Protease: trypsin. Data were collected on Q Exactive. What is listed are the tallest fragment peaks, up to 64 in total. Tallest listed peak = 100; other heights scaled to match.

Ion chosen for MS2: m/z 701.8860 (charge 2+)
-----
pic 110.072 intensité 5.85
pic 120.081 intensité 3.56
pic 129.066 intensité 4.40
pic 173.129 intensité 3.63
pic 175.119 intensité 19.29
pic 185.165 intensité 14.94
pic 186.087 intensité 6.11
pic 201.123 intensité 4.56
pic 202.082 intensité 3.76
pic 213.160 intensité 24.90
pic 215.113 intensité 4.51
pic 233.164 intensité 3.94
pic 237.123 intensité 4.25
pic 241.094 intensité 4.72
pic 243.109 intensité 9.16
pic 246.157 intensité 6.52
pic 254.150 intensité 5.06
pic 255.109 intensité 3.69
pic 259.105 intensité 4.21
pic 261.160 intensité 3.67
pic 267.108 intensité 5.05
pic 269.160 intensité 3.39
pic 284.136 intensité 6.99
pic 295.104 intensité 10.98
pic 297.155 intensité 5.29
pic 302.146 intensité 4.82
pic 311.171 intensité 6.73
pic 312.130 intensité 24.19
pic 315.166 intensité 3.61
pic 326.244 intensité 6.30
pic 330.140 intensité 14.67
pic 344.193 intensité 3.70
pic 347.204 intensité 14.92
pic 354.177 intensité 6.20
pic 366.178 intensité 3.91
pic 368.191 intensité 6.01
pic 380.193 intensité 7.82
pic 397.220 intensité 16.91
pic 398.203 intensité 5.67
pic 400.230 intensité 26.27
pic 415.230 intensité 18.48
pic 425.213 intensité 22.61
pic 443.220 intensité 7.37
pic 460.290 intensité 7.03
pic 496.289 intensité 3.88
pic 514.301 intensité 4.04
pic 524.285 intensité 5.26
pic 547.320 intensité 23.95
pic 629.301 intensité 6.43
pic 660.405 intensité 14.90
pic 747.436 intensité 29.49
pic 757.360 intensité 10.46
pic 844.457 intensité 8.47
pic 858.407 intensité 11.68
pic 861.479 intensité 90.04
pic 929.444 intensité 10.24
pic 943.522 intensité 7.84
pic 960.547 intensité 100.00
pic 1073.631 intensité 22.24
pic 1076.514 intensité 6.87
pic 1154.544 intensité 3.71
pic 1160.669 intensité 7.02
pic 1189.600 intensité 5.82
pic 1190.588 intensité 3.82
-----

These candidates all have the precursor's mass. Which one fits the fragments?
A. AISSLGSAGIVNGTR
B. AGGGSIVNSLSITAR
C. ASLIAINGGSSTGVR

Result: B, AGGGSIVNSLSITAR.

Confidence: 99%
Marked peaks: 129.066 [b2]; 173.129 [int SI-CO]; 175.119 [y1]; 185.165 [int IV-CO]; 186.087 [b3]; 201.123 [int SI]; 202.082 [int NS]; 213.160 [int IV]; 215.113 [a4]; 243.109 [b4]; 246.157 [y2]; 259.105 [int GGGS]; 297.155 [int NSL-H2O]; 302.146 [a5]; 312.130 [b5-H2O]; 315.166 [int NSL]; 330.140 [b5]; 347.204 [y3]; 415.230 [a6]; 425.213 [b6-H2O]; 443.220 [b6]; 460.290 [y4]; 524.285 [b7-H2O]; 547.320 [y5]; 660.405 [y6]; 747.436 [y7]; 844.457 [y8-NH3]; 861.479 [y8]; 943.522 [y9-NH3]; 960.547 [y9]; 1073.631 [y10]; 1160.669 [y11]